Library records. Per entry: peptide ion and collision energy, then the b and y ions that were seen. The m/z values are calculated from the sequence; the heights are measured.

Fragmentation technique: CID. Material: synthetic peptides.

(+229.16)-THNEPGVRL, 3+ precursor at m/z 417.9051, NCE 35
356.18; 100% [b4^2+]
541.35; 66% [y5]
291.66; 34% [b3^2+]
271.18; 19% [y5^2+]
468.28; 16% [b2]
444.29; 8% [y4]
711.36; 6% [b4]
670.39; 3% [y6]
404.71; 2% [b5^2+]
582.32; 2% [b3]
288.20; 1% [y2]
331.22; 1% [b1]
387.27; 1% [y3]
392.72; 1% [y7^2+]
560.81; 1% [b8^2+]

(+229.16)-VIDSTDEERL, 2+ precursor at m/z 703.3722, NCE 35
557.35; 100% [b3]
849.39; 85% [y7]
860.46; 78% [b6]
546.29; 52% [y4]
637.82; 47% [b9^2+]
989.50; 45% [b7]
417.25; 37% [y3]
1077.51; 23% [y9]
329.24; 22% [b1]
964.42; 16% [y8]
1118.54; 16% [b8]
442.32; 11% [b2]
288.20; 10% [y2]
644.38; 8% [b4]
745.43; 8% [b5]
661.32; 4% [y5]
762.36; 4% [y6]
331.16; 1% [y5^2+]

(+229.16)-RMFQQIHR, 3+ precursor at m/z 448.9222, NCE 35
585.82; 100% [b7^2+]
175.12; 61% [y1]
517.31; 56% [b2]
460.75; 38% [b5^2+]
425.26; 36% [y3]
553.32; 17% [y4]
396.72; 16% [b4^2+]
312.18; 11% [y2]
1033.58; 11% [b6]
386.27; 10% [b1]
414.73; 10% [y6^2+]
332.69; 9% [b3^2+]
480.25; 6% [y7^2+]
664.38; 6% [b3]
193.64; 4% [b1^2+]
213.13; 4% [y3^2+]
341.19; 4% [y5^2+]
681.38; 4% [y5]
277.16; 3% [y4^2+]
920.50; 3% [b5]
156.59; 2% [y2^2+]
259.16; 2% [b2^2+]
828.45; 2% [y6]
792.44; 1% [b4]

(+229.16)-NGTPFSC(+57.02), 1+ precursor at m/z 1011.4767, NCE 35
502.28; 100% [b3]
833.44; 62% [b6]
746.40; 45% [b5]
344.21; 18% [b1]
401.23; 17% [b2]
510.20; 15% [y4]
611.25; 3% [y5]
413.15; 1% [y3]

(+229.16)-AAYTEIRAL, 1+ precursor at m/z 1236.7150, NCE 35
765.40; 100% [b5]
1034.58; 93% [b7]
878.48; 63% [b6]
472.32; 48% [y4]
535.31; 29% [b3]
1105.62; 29% [b8]
636.36; 25% [b4]
372.24; 9% [b2]
936.51; 8% [y8]
865.48; 7% [y7]
702.41; 5% [y6]
601.37; 4% [y5]
359.24; 3% [y3]

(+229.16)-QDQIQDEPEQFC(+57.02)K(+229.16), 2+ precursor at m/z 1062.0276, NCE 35
957.48; 100% [b6]
1037.53; 62% [y6]
1166.57; 61% [y7]
1086.53; 35% [b7]
473.26; 33% [b2]
601.31; 21% [b3]
714.40; 18% [b4]
1281.60; 17% [y8]
842.46; 16% [b5]
811.43; 15% [y4]
1409.66; 13% [y9]
683.37; 12% [y3]
1650.80; 12% [y11]
1312.62; 10% [b9]
536.31; 9% [y2]
940.48; 9% [y5]
1440.68; 7% [b10]
1765.83; 7% [y12]
376.28; 6% [y1]
1522.74; 6% [y10]
358.23; 5% [b1]
883.42; 5% [y12^2+]
1587.75; 5% [b11]
1747.78; 4% [b12]
1183.58; 1% [b8]

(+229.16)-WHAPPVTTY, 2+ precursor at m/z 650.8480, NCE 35
624.35; 100% [b3]
677.35; 67% [y6]
459.26; 41% [b6^2+]
917.52; 28% [b6]
560.31; 27% [b8^2+]
553.31; 18% [b2]
509.79; 16% [b7^2+]
748.39; 9% [y7]
361.20; 7% [b4^2+]
580.30; 6% [y5]
283.13; 5% [y2]
721.40; 5% [b4]
1018.57; 4% [b7]
384.18; 3% [y3]
416.25; 2% [b1]
409.73; 1% [b5^2+]
885.45; 1% [y8]

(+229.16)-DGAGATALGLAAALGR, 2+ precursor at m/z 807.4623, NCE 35
1269.73; 100% [y15]
943.50; 61% [b9]
1141.67; 57% [y13]
773.40; 54% [b7]
1013.61; 54% [y11]
345.22; 52% [y3]
728.44; 52% [y8]
601.31; 41% [b5]
886.48; 40% [b8]
912.56; 40% [y10]
841.53; 39% [y9]
530.28; 37% [b4]
473.26; 36% [b3]
702.36; 34% [b6]
1056.59; 26% [b10]
1127.63; 26% [b11]
1084.65; 22% [y12]
402.22; 17% [b2]
558.34; 16% [y6]
1212.71; 16% [y14]
1198.66; 15% [b12]
1439.81; 11% [b15]
671.42; 10% [y7]
487.30; 9% [y5]
416.26; 6% [y4]
1382.78; 6% [b14]
232.14; 1% [y2]
507.31; 1% [y11^2+]

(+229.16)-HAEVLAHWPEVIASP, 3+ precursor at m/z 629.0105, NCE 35
885.48; 100% [b14^2+]
841.96; 59% [b13^2+]
806.45; 47% [b12^2+]
749.90; 29% [b11^2+]
610.33; 10% [y11^2+]
615.33; 7% [y6]
494.28; 3% [b7^2+]
203.10; 2% [y2]
553.79; 2% [y10^2+]
587.32; 2% [b8^2+]
700.37; 2% [b10^2+]
486.29; 1% [y5]
567.31; 1% [b3]

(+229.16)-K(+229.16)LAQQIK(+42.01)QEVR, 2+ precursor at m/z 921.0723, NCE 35
1141.63; 100% [y9]
1254.72; 92% [y10]
587.43; 81% [b1]
784.48; 67% [b9^2+]
655.93; 53% [b7^2+]
1027.67; 52% [b5]
1070.60; 52% [y8]
719.96; 50% [b8^2+]
899.61; 50% [b4]
771.55; 48% [b3]
700.51; 47% [b2]
1567.96; 47% [b9]
834.02; 42% [b10^2+]
1140.75; 41% [b6]
1667.03; 36% [b10]
701.39; 34% [y5]
1310.86; 33% [b7]
814.48; 30% [y6]
514.34; 23% [b5^2+]
570.88; 19% [b6^2+]
942.54; 19% [y7]
1438.91; 17% [b8]
274.19; 11% [y2]
531.29; 11% [y4]
571.32; 9% [y9^2+]
403.23; 6% [y3]
627.86; 4% [y10^2+]
535.80; 1% [y8^2+]

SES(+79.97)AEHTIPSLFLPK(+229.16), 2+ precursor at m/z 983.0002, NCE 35
933.60; 100% [y6]
1232.52; 96% [b11]
616.76; 36% [b11^2+]
939.48; 20% [y14^2+]
376.28; 15% [y1]
935.35; 12% [b8]
874.96; 10% [y13^2+]
795.37; 8% [b14^2+]
733.48; 6% [y4]
690.30; 5% [b12^2+]
473.33; 4% [y2]
791.46; 4% [y12^2+]
1030.65; 4% [y7]
1589.72; 4% [b14]
586.41; 3% [y3]
691.42; 3% [y10^2+]
746.84; 3% [b13^2+]
822.27; 3% [b7]
1032.40; 3% [b9]
1143.73; 3% [y8]
560.22; 2% [b10^2+]
572.37; 2% [y8^2+]
721.22; 2% [b6]
846.57; 2% [y5]
1119.44; 2% [b10]
1492.67; 2% [b13]
515.83; 1% [y7^2+]
584.16; 1% [b5]
1244.78; 1% [y9]
1379.59; 1% [b12]

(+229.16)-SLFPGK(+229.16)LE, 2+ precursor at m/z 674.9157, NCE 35
772.48; 100% [y5]
577.35; 61% [b3]
601.39; 44% [b7^2+]
544.85; 34% [b6^2+]
430.29; 28% [b2]
919.55; 28% [y6]
317.20; 15% [b1]
1032.63; 10% [y7]
516.82; 7% [y7^2+]
618.40; 7% [y3]
386.74; 2% [y5^2+]
731.43; 2% [b5]

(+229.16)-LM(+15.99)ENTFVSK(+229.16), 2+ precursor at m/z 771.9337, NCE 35
463.31; 100% [y2]
924.54; 71% [y6]
376.28; 61% [y1]
709.44; 61% [y4]
1080.56; 57% [b7]
343.25; 42% [b1]
562.38; 40% [y3]
1200.61; 38% [y8]
619.33; 33% [b3]
981.49; 32% [b6]
1053.58; 32% [y7]
810.49; 26% [y5]
733.38; 24% [b4]
1167.59; 21% [b8]
834.42; 18% [b5]
490.29; 15% [b2]
527.29; 7% [y7^2+]
600.81; 6% [y8^2+]